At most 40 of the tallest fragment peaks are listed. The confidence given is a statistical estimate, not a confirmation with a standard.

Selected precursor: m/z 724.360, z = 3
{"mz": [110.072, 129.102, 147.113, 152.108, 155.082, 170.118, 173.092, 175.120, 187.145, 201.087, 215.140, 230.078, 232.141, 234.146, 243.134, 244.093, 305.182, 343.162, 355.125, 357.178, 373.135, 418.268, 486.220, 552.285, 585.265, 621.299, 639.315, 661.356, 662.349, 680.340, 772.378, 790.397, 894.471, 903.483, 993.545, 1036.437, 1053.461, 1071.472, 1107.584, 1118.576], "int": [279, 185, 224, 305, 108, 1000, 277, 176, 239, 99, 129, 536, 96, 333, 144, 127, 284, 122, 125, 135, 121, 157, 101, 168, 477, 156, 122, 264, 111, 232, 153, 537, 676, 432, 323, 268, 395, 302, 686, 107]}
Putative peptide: EATSLHDANDK(hib)LENELASK
Match confidence: fairly confident, 90%
Modified residues: hydroxyisobutyrylation on K11; Theoretical neutral mass: 2170.0390 Da; Protein match: Liprin-alpha-3 (Ppfia3, P60469); Organism: Mus musculus; Residues the ladder does not order: E1-A2, T3-H6, D7-K11, N14-E15
Peak labels:
- 110.072: H immonium
- 129.102: y1-H2O
- 147.113: y1
- 173.092: a2
- 201.087: b2
- 234.146: y2
- 305.182: y3
- 355.125: ENE-H2O internal
- 357.178: LEN internal
- 373.135: ENE internal
- 418.268: y4
- 486.220: LENE internal
- 621.299: b6-H2O
- 639.315: b6
- 661.356: y6
- 772.378: y7-H2O
- 790.397: y7
- 903.483: y8
- 1036.437: b10-H2O

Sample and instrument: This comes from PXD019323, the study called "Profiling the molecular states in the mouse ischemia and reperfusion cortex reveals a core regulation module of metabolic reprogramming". The sample was prepared from Mus musculus. The study examines how lactate accumulating during the ischemia stage of ischemic stroke affects brain injury through protein lysine lactylation. Label-free proteome and lactylproteome profiling compared mouse ischemic cortex from sham mice, mice after 6 h ischemia, and mice after 1.5 h ischemia plus 24 h reperfusion, with three replicates per group. Cleaved with trypsin. Instrument = Q Exactive Plus; fragmentation = HCD.